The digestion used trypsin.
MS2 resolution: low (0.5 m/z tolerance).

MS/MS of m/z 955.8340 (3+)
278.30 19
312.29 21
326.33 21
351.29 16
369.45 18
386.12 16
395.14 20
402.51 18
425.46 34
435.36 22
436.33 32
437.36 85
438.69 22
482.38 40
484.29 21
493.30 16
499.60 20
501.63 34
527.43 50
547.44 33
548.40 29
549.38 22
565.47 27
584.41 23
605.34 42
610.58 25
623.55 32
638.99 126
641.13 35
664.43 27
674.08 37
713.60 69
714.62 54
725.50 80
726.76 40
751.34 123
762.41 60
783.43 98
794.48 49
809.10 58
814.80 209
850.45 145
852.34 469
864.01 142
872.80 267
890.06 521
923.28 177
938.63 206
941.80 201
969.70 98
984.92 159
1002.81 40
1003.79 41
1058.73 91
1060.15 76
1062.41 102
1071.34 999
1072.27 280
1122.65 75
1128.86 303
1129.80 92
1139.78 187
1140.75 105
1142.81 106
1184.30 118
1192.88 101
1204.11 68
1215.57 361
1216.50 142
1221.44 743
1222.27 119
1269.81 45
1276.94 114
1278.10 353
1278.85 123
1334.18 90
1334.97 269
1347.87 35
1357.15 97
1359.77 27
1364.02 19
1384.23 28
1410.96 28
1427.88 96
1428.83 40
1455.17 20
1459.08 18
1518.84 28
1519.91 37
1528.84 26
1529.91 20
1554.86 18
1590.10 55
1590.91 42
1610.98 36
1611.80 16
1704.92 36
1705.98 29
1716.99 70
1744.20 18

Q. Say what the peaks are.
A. 312.29 [b3]; 425.46 [b4]; 437.36 [y4]; 482.38 [b5]; 547.44 [y5-H2O]; 565.47 [y5]; 610.58 [b6]; 638.99 [b12++ or y12++]; 664.43 [y6]; 725.50 [b7]; 751.34 [b14-H2O++ or y7]; 814.80 [y23+++]; 852.34 [y24+++]; 872.80 [y17++]; 890.06 [y25+++]; 923.28 [y26+++]; 969.70 [y9]; 984.92 [b19++]; 1062.41 [y20-H2O++]; 1071.34 [y20++]; 1128.86 [y21++]; 1139.78 [y11]; 1140.75 [y11 isotope]; 1192.88 [y22++]; 1215.57 [b23++]; 1221.44 [y23++]; 1276.94 [y12 or b12]; 1278.10 [y24++]; 1334.18 [y25++]; 1347.87 [y13]; 1518.84 [b14]; 1744.20 [y17]

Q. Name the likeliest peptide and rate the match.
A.
1. VVILGQDPYHGPNQAHGLAFSVQPNAK(+8) - confident

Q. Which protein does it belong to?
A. Uracil-DNA glycosylase (ung, A6QEN4), residues 53 to 79.

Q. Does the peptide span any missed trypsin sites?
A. No.

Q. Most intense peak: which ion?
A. The ion y20++ gives the peak at m/z 1071.34; it corresponds to the last 20 residues (PYHGPNQAHGLAFSVQPNAK), charge 2+.

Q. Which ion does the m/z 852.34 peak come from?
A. What appears at m/z 852.34 is y24+++, namely the last 24 residues (LGQDPYHGPNQAHGLAFSVQPNAK), charge 3+.